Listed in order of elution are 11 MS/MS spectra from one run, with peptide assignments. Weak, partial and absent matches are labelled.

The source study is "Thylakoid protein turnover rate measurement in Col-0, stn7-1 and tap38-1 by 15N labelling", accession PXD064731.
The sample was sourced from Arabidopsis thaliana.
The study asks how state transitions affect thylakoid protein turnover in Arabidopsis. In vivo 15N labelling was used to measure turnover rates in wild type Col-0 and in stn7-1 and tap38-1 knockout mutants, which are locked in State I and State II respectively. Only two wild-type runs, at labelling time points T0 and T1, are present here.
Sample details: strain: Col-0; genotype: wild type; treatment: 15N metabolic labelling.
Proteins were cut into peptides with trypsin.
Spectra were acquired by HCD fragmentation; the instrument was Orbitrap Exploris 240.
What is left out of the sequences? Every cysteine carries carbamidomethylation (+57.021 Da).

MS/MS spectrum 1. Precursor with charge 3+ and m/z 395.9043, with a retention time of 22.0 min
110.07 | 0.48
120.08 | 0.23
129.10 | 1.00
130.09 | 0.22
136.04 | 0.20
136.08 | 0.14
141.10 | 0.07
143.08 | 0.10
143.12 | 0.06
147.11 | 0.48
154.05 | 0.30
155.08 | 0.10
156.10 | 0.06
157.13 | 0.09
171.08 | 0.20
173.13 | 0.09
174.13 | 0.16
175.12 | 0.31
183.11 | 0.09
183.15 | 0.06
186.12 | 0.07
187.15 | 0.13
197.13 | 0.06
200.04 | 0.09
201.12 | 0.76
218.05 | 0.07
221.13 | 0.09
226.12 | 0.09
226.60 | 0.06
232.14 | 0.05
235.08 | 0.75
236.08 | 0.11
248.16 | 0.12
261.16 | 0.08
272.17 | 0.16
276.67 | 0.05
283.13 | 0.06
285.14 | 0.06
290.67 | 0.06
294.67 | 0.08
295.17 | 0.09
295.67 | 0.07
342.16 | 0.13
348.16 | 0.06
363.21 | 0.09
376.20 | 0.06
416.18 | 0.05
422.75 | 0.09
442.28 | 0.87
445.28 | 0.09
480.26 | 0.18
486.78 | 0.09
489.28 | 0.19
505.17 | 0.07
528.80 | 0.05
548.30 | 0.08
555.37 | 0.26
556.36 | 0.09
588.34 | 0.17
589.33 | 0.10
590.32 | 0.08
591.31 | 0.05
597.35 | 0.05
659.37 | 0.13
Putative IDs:
1. KAIFHVLSNR with an M+1 precursor (prob. 0.99)
Explained peaks: b4-H2O = 442.28; imm. H = 110.07; y1 = 175.12; imm. F = 120.08; y4 = 489.28; y5 = 588.34; b2-NH3 = 183.11; y3 = 376.20; b5-NH3++ = 290.67; b5 = 597.35; y9++ = 528.80

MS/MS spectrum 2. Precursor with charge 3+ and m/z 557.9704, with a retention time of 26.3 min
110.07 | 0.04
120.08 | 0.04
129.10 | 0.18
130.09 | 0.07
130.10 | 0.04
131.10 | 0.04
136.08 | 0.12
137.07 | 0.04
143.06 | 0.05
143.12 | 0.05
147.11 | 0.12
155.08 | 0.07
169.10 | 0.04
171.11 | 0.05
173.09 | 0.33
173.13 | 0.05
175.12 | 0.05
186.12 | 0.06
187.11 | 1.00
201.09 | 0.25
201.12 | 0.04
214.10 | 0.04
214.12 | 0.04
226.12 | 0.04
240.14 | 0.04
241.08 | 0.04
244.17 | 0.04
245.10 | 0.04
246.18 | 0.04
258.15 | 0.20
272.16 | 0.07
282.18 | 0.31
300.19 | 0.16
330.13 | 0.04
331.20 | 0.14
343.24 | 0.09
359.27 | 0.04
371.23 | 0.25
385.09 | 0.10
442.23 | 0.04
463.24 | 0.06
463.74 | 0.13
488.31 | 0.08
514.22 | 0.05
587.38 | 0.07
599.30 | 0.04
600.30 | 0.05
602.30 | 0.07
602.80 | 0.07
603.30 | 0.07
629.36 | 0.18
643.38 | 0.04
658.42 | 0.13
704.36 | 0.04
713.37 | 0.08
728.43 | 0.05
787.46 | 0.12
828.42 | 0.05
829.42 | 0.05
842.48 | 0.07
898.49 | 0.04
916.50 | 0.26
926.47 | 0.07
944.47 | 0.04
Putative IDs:
1. EKVN[Deamidated]GTTVNVGIQPSK (prob. 0.80)
Explained peaks: b2 = 258.15; y6 = 629.36; y1-H2O = 129.10; y3 = 331.20; y1 = 147.11; y8 = 842.48; y1-NH3 = 130.09; y7 = 728.43; y4-NH3 = 442.23; b9 = 944.47; b2-H2O = 240.14

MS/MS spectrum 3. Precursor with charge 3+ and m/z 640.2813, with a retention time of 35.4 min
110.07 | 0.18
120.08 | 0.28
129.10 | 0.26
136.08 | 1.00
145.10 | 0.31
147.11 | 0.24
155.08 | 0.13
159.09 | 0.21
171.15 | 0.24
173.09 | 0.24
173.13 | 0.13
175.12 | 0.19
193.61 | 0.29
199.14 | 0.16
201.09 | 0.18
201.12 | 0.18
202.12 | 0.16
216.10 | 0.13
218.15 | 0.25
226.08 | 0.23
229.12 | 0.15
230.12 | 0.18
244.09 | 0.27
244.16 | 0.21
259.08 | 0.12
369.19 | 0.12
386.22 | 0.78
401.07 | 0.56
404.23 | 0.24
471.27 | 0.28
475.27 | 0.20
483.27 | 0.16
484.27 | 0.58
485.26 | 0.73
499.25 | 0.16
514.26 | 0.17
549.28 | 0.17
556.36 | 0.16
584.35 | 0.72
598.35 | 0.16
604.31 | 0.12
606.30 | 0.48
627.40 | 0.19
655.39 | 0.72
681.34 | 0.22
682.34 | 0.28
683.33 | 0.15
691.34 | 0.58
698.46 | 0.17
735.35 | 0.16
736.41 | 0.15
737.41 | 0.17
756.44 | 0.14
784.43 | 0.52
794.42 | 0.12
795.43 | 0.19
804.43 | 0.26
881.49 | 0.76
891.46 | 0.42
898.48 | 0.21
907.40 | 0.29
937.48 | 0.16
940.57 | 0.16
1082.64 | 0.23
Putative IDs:
1. TAENFANYTGDQ[Deamidated]GYPGGR (prob. 0.90)
Explained peaks: imm. Y = 136.08; y4 = 386.22; y6 = 606.30; a2 = 145.10; y9 = 907.40; y4++ = 193.61; imm. F = 120.08; b2 = 173.09; y1 = 175.12; y5 = 549.28; y7 = 735.35; b2-H2O = 155.08; y4-NH3 = 369.19

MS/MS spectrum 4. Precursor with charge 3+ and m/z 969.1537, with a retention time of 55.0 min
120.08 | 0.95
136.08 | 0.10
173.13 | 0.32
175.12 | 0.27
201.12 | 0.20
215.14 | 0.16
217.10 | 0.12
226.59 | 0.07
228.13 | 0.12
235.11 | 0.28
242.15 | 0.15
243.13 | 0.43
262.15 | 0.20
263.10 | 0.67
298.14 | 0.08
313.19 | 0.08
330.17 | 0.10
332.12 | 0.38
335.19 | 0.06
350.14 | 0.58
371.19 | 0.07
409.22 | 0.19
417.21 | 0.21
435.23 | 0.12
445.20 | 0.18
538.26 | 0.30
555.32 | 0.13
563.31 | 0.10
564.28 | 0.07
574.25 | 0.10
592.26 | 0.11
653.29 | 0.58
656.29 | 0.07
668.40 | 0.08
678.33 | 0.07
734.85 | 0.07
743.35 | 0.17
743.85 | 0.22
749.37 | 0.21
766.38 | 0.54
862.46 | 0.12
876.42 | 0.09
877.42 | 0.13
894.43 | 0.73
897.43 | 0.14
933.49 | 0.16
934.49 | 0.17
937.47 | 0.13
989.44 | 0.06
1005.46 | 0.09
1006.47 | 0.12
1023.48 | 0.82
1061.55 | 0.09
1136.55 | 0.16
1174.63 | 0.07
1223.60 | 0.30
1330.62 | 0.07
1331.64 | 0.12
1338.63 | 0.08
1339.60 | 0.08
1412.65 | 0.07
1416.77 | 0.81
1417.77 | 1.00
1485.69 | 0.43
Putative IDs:
1. M[Oxidation]SKVYDWFEERLEIQAIADDITSK with an M+2 precursor (prob. 0.80)
2. MSKVYDW[Oxidation]FEERLEIQAIADDITSK with an M+2 precursor (prob. 0.10)
Explained peaks (first sequence): y13 iso1 = 1417.77; imm. F = 120.08; y13 = 1416.77; y7 = 749.37; y9 iso1 = 934.49; y9 = 933.49; y8 = 862.46; imm. Y = 136.08; y5 = 563.31; y10 = 1061.55; y6 = 678.33; y11 = 1174.63; y3 = 335.19

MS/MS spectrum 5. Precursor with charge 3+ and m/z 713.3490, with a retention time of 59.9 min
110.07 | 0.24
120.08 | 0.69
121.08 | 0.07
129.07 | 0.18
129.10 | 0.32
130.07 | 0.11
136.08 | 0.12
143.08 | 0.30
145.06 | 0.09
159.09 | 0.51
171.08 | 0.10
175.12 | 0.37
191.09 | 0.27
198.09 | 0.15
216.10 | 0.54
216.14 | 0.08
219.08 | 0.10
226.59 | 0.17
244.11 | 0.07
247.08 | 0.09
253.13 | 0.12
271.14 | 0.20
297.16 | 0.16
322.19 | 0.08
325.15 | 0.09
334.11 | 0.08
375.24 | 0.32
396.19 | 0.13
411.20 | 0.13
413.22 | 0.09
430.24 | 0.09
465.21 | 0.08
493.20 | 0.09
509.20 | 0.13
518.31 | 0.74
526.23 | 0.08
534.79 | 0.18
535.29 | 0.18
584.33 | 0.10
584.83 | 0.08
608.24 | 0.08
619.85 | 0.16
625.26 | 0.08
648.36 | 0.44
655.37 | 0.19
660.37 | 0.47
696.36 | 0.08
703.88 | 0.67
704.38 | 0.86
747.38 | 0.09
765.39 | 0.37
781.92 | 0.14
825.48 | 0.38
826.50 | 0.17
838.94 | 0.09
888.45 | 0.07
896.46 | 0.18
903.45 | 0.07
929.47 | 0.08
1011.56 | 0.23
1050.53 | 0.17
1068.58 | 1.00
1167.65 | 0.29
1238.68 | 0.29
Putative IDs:
1. AGSMDNGD[Dehydrated]GIAVGWLGHPVFR (prob. 0.85)
Explained peaks: y9 = 1068.58; y4 = 518.31; imm. F = 120.08; b3 = 216.10; imm. W = 159.09; y7 = 825.48; y1 = 175.12; y10 = 1167.65; y11 = 1238.68; int. SM-CO = 191.09; imm. H = 110.07; y8 = 1011.56; y5 = 655.37; y9++ iso1 = 535.29; y17++ = 896.46; b2 = 129.07; y9++ = 534.79; y11++ = 619.85; b3-H2O = 198.09; y15++ = 781.92; int. SM = 219.08; y10++ = 584.33; int. GD[Dehydrated]GI = 325.15; y16++ = 838.94; int. MD = 247.08; int. GS = 145.06; y2 = 322.19; int. SMD = 334.11; int. GW = 244.11

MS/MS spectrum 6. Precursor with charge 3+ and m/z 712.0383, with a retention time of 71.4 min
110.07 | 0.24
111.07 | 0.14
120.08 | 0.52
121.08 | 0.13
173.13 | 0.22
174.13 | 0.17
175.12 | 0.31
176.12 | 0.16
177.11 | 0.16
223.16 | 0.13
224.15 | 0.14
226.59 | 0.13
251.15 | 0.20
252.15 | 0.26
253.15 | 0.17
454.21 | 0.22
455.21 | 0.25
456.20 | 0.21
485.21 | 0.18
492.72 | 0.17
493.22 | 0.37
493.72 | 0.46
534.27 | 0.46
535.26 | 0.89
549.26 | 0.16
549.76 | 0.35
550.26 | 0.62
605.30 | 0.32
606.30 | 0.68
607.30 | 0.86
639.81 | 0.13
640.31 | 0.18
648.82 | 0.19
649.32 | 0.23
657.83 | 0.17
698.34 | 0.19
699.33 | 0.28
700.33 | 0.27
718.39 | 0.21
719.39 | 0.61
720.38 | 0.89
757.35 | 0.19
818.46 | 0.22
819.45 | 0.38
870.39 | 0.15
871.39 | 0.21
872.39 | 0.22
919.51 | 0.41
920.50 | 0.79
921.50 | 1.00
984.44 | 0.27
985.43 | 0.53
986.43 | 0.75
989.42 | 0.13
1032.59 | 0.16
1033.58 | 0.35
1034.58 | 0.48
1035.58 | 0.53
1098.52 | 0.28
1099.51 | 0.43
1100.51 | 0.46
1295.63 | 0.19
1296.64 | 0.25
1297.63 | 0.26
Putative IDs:
1. GKRTGVYGAFLLACYDVDK with an M+1 precursor (prob. 0.20)
2. ISQSGDDAVEVLRVCSASLK (prob. 0.05)
3. ESKKEGAPSLISSGTGNSSAAR (prob. 0.05)
Explained peaks (first sequence): imm. F = 120.08; b8 = 819.45; y11-NH3 = 1297.63; y11-H2O = 1296.64; y11-NH3++ = 649.32; y11-H2O++ = 648.82; y11++ = 657.83

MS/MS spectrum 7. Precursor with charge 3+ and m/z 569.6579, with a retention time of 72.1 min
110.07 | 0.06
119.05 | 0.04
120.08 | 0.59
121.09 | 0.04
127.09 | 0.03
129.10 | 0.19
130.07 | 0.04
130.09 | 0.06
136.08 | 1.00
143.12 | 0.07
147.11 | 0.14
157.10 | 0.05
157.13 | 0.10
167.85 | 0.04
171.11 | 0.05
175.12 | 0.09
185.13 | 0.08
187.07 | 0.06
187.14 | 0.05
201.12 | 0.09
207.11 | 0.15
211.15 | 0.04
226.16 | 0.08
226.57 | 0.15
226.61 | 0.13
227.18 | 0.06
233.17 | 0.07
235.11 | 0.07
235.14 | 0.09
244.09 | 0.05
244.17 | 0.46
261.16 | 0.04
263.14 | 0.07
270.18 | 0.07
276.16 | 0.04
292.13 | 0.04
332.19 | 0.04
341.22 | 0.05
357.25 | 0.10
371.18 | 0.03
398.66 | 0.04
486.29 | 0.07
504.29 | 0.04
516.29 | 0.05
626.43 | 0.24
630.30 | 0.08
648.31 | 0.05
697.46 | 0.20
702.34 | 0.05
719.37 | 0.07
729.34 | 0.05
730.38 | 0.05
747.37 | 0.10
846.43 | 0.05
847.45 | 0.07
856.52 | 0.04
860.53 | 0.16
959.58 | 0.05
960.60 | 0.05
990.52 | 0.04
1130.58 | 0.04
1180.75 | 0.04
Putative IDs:
1. LGEGSFGVVYAGVLLPK with an M+1 precursor (prob. 0.99)
Explained peaks: imm. Y = 136.08; imm. F = 120.08; y2 = 244.17; y6 = 626.43; y7 = 697.46; y1-H2O = 129.10; y8 = 860.53; int. SF-CO = 207.11; y1 = 147.11; b8 = 747.37; y3 = 357.25; int. VY-CO = 235.14; y2-H2O = 226.16; int. GVL = 270.18; int. SF = 235.11; a2 = 143.12; int. VY = 263.14; int. GE = 187.07; y1-NH3 = 130.09; b2 = 171.11; int. GEG = 244.09; b9 = 846.43; int. AGVL = 341.22; int. GV = 157.10; b7 = 648.31; imm. F iso1 = 121.09; int. GSF = 292.13; int. LP = 211.15

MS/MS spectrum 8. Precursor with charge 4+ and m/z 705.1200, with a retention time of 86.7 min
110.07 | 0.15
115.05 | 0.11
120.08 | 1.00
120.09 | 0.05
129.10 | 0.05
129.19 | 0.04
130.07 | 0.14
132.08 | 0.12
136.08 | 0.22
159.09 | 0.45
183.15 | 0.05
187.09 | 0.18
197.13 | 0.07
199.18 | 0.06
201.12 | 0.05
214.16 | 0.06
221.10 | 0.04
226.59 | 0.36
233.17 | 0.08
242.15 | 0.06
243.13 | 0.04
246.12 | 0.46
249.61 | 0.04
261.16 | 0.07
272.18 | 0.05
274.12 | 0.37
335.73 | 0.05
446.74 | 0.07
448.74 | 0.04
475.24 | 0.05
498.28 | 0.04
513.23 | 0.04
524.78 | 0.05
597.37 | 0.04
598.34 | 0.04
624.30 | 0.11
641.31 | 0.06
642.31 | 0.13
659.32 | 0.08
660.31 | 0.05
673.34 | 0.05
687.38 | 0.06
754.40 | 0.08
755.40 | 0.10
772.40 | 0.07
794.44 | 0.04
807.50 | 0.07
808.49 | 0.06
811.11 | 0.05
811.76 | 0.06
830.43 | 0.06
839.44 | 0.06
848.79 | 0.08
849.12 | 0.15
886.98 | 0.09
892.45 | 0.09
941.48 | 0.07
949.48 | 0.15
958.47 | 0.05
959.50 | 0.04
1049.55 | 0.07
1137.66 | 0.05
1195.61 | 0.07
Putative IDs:
1. SWLSTSHFVLGFFLFVGHLW[Oxidation]HAGR (prob. 0.35)
Explained peaks: imm. F = 120.08; a2 = 246.12; imm. W = 159.09; b2 = 274.12; y22+++ iso1 = 849.12; y8 = 949.48; imm. H = 110.07; y5 = 642.31; y6 = 755.40; y7 = 892.45; y15++ = 886.98; y22+++ = 848.79; int. FL-CO = 233.17; int. FL = 261.16; y7++ = 446.74; y10 = 1195.61; y14++ = 830.43; y9++ = 524.78; int. LS = 201.12; y8++ = 475.24

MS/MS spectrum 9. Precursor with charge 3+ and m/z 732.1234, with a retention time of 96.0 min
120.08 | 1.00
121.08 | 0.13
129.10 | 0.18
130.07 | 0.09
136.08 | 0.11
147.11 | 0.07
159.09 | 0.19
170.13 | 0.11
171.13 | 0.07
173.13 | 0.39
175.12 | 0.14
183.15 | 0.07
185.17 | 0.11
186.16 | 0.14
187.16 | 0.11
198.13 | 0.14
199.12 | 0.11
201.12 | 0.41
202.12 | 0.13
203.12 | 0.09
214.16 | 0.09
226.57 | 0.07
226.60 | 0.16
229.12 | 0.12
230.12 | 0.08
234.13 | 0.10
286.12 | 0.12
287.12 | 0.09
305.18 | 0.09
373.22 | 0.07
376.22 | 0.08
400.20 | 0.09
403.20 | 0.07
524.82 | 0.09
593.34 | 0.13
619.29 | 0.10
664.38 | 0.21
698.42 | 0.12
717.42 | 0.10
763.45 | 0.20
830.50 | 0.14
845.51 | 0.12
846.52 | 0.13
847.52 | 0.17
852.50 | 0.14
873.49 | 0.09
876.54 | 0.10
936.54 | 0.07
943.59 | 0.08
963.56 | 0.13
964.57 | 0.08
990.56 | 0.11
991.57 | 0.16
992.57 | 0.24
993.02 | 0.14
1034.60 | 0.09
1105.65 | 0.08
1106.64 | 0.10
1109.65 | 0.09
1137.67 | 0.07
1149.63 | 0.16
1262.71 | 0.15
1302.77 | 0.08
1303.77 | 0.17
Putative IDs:
1. INGRIAGLGLTALLLVELATGK with an M+1 precursor (prob. 0.90)
Explained peaks: y1-H2O = 129.10; y8 = 830.50; y7 = 717.42; y3 = 305.18; b11-H2O++ = 524.82; y4 = 376.22; y9 = 943.59; y1 = 147.11

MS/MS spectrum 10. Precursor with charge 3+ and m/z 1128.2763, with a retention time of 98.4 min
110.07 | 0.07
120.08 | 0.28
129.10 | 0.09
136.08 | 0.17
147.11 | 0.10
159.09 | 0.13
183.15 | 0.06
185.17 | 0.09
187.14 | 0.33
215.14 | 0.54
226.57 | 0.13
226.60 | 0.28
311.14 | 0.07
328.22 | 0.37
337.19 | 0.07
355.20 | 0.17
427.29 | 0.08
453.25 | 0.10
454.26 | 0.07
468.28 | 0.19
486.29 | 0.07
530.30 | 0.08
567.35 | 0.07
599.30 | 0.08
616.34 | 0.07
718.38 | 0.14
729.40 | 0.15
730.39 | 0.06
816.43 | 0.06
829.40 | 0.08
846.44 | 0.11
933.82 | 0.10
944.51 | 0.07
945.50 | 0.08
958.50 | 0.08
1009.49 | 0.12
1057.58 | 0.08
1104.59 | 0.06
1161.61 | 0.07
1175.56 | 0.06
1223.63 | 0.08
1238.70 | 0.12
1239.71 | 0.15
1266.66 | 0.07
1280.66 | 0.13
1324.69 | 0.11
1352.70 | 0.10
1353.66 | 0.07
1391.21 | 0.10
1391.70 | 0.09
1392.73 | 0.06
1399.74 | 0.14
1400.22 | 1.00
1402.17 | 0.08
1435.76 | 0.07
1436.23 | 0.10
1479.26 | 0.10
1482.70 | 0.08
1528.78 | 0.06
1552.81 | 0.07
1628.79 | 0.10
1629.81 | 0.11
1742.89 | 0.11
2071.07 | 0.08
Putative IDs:
1. TLLVSAPGLGQYISGAILFEETLYQSTTD[Dehydrated]GKK (prob. 0.30)
2. TLLVSAPGLGQYISGAILFEETLYQSTT[Dehydrated]DGKK (prob. 0.10)
Explained peaks (first sequence): b2 = 215.14; b3 = 328.22; a2 = 187.14; imm. F = 120.08; int. VSAP = 355.20; imm. Y = 136.08; y7 = 718.38; y9 = 1009.49; y8 = 846.44; y14 iso1 = 1629.81; int. PGLGQ = 453.25; y26-NH3++ = 1391.21; y1 = 147.11; y14 = 1628.79; y1-H2O = 129.10; b4 = 427.29; y8-NH3 = 829.40; y5 = 530.30; y11 = 1223.63; b6-H2O = 567.35

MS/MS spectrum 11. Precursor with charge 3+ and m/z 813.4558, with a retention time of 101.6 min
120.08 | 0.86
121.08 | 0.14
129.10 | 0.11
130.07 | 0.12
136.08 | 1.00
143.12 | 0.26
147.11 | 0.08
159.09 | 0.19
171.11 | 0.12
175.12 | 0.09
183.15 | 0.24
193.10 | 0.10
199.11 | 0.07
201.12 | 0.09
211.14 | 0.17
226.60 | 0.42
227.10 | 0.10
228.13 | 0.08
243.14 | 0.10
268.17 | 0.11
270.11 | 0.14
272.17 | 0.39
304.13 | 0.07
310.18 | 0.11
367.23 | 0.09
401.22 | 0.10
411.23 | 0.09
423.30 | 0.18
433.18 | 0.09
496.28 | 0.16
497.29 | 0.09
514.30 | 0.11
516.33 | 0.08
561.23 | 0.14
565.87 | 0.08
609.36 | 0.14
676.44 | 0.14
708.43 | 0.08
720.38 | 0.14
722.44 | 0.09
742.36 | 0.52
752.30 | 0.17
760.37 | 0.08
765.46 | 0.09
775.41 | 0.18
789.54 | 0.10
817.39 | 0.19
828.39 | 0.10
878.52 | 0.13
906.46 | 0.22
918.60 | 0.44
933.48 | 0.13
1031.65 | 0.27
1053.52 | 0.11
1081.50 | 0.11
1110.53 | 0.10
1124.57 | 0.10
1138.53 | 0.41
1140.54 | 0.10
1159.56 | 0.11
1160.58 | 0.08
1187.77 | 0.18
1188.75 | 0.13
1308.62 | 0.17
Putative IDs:
1. LPLVPGVLELVGIGYTGW[Oxidation]FTYK (prob. 0.75)
Explained peaks: imm. Y = 136.08; imm. F = 120.08; y5-H2O = 742.36; y9 = 1138.53; b10 = 1031.65; int. GI-CO = 143.12; a2 = 183.15; imm. W = 159.09; y6 = 817.39; b4 = 423.30; y11 = 1308.62; b2 = 211.14; int. PGVLE = 496.28; int. PGVLEL = 609.36; b7 = 676.44; int. GI = 171.11; y8 = 1081.50; y1-H2O = 129.10; y2 = 310.18; int. LE = 243.14; int. LVPG = 367.23; y3 = 411.23; y1 = 147.11; int. GIG = 228.13; y5 = 760.37